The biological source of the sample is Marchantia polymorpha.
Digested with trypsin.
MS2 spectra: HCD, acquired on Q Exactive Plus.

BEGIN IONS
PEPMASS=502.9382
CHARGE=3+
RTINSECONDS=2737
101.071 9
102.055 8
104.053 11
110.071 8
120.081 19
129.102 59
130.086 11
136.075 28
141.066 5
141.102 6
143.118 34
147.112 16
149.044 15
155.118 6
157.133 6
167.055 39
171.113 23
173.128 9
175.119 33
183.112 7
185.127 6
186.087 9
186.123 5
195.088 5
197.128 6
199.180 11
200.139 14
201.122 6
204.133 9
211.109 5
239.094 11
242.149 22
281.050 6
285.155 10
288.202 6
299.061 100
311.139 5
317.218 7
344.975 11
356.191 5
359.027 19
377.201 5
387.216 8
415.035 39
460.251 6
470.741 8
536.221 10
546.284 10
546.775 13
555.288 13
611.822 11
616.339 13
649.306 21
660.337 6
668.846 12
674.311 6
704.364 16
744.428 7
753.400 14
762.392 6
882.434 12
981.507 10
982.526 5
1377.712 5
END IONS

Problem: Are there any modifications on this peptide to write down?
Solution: No.

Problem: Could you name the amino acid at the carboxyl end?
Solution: R = arginine.

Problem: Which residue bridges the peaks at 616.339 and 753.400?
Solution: Peak-to-peak difference 137.061; matches histidine (H), residue mass 137.059.

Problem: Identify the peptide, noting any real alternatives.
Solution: VANLQVEHGVGVER
Estimated probability: 99%

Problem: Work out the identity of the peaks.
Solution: 101.07 -> Q immonium; 102.06 -> E immonium; 110.07 -> H immonium; 143.12 -> a2; 171.11 -> b2; 175.12 -> y1; 285.16 -> b3; 356.19 -> internal-NLQ; 377.20 -> y7++; 460.25 -> y4; 546.28 -> y10-H2O++; 546.78 -> y10-NH3++; 555.29 -> y10++; 611.82 -> y11++; 616.34 -> y6; 660.34 -> y12-NH3++; 668.85 -> y12++; 704.36 -> y13++; 753.40 -> y7; 882.43 -> y8; 981.51 -> y9

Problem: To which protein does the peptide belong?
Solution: 3,4-dihydroxy-2-butanone kinase (AXG93_3415s1380, A0A176WEB1), residues 288 to 301.

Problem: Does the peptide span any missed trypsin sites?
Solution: No, none.